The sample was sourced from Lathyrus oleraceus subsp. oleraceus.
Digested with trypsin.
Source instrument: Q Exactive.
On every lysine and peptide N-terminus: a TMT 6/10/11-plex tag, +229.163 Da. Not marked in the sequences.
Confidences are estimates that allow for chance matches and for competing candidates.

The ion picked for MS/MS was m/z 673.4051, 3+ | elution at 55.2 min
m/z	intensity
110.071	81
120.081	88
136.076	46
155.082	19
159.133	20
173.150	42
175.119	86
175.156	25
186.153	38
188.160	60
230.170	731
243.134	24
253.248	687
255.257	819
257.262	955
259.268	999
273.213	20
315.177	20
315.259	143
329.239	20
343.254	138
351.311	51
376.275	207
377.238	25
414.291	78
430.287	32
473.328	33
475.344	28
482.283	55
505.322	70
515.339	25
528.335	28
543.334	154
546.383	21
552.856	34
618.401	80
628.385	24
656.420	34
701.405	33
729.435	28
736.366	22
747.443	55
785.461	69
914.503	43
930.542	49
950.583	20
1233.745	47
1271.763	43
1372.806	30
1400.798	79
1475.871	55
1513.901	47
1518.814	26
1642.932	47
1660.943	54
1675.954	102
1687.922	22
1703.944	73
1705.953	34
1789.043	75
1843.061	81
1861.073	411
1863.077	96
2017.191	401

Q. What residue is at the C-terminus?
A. Lysine, i.e. K.

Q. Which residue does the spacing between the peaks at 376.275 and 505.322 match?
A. Peak-to-peak difference 129.047; matches glutamate (E), residue mass 129.043.

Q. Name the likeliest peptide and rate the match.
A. LAELEEKELEK
Match confidence: 99%

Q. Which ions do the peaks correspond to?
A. {"tag ion": 230.17, "a1": 315.26, "b1": 343.25, "y1": 376.28, "b2": 414.29, "y2": 505.32, "a3": 515.34, "b3": 543.33, "y5²⁺": 552.86, "y3": 618.40, "b4": 656.42, "y4-H2O": 729.44, "y4": 747.44, "b5": 785.46, "b6": 914.50, "y6": 1233.75, "b7": 1271.76, "a8": 1372.81, "b8": 1400.80, "y8": 1475.87, "b9": 1513.90, "b10": 1642.93, "y10": 1675.95}

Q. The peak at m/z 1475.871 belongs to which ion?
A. m/z 1475.871, ion y8, the last 8 residues (LEEKELEK), charge 1+.

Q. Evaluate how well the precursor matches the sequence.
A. The expected m/z is 673.4045, making the error +0.9 ppm.

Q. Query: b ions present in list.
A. b1, b2, b3, b4, b5, b6, b7, b8, b9 and b10.